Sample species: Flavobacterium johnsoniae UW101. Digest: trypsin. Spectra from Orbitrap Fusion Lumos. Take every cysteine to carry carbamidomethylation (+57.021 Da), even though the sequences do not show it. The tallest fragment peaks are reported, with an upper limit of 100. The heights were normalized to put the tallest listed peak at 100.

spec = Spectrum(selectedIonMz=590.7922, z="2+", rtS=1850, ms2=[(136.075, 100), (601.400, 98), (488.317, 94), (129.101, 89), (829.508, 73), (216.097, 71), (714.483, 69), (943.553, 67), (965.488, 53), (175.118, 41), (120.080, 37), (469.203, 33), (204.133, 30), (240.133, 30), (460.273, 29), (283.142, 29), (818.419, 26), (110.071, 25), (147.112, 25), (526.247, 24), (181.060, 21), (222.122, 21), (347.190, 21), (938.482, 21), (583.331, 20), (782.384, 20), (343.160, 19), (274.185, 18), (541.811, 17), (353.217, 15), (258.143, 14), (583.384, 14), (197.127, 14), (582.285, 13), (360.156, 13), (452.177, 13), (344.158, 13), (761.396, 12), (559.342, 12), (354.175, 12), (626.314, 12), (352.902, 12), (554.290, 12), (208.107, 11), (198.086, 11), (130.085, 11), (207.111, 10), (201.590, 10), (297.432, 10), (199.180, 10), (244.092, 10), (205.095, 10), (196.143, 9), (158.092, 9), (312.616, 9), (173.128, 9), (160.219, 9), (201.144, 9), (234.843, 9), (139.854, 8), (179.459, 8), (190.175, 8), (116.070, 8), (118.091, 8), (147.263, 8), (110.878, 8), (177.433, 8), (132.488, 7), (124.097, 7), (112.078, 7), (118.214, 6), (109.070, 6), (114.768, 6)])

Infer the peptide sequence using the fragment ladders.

The precursor at m/z 590.7922, charge 2+, has a neutral mass of 1179.570 Da.

In the y series, reading runs from the C-terminus and begins at water plus a proton (19.018):
y1 147.112: +128.094 = K
y2 204.133: +57.021 = G
y3 347.190: +143.057 = E(+14.02)
y4 460.273: +113.083 = L/I
y5 559.342: +99.069 = V
y7 761.396: +202.054 = a gap that may be D + S (this step gives no order)
y8 818.419: +57.023 = G
y9 965.488: +147.069 = F
Final y -> MH+: 215.09 = a gap that may be N + T, or Q + S (this step gives no order)

Result: <215.09>FG<202.054>VLE[Methyl]GK, incomplete where a mass is shown. L = Leu or Ile.

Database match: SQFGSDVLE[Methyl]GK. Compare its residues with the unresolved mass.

SQ weighs 215.091, for the gap of 215.09.
SD weighs 202.059, for the gap of 202.054.
The peptide's calculated mass is 1179.577 Da.

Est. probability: 90%
Identified fragments: F immonium at 120.080, y1-H2O at 129.101, y1-NH3 at 130.085, y1 at 147.112, b2-H2O at 198.086, y2 at 204.133, b2 at 216.097, y3 at 347.190, y4 at 460.273, y5 at 559.342, precursor-NH3^2 at 582.285, y7 at 761.396, y8 at 818.419, y9 at 965.488